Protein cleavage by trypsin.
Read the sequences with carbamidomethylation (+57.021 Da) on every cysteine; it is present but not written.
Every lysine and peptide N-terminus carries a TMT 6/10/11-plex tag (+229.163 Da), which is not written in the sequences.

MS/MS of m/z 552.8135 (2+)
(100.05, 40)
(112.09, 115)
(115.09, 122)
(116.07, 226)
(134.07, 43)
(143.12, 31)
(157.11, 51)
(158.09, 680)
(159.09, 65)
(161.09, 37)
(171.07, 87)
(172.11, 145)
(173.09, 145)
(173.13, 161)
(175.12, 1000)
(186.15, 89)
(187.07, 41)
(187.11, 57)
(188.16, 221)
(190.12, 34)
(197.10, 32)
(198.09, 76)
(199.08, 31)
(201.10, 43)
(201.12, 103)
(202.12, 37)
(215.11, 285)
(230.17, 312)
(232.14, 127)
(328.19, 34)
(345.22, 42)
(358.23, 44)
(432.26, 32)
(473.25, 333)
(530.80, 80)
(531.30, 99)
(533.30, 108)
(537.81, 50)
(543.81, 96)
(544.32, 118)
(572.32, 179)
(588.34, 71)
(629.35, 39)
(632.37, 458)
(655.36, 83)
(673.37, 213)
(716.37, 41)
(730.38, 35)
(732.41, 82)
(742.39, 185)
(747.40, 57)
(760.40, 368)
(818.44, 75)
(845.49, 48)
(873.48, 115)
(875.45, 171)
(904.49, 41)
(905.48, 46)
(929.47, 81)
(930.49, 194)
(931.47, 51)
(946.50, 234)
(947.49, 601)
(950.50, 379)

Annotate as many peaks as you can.
y1 +R = 175.12, y2 +G = 232.14, y3 +L = 345.22, y4 +S = 432.26, y5 +T = 533.30, y6 +V = 632.37, y7 +D = 747.40, y8 +A = 818.44, b2 +GA = 358.23, b3 +D = 473.25, b4 +V = 572.32, b5 +T = 673.37, b6 +S = 760.40, b7 +L = 873.48, y1-H2O = 157.11, y1-NH3 = 158.09, y2-NH3 = 215.11, y3-NH3 = 328.19, y7-NH3 = 730.38, b5-H2O = 655.36, b6-H2O = 742.39, a6 = 732.41, a7 = 845.49, parent-H2O²⁺ = 543.81, int. VT-CO = 173.13, int. AD = 187.07, int. VT = 201.12, immonium R-NH3 = 112.09, tag ion = 230.17, y1-NH3 isotope = 159.09

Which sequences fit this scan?
GADVTSLGR
Conf.: firm

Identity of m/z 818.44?
At m/z 818.44: y8, corresponding to the last 8 residues (ADVTSLGR), charge 1+.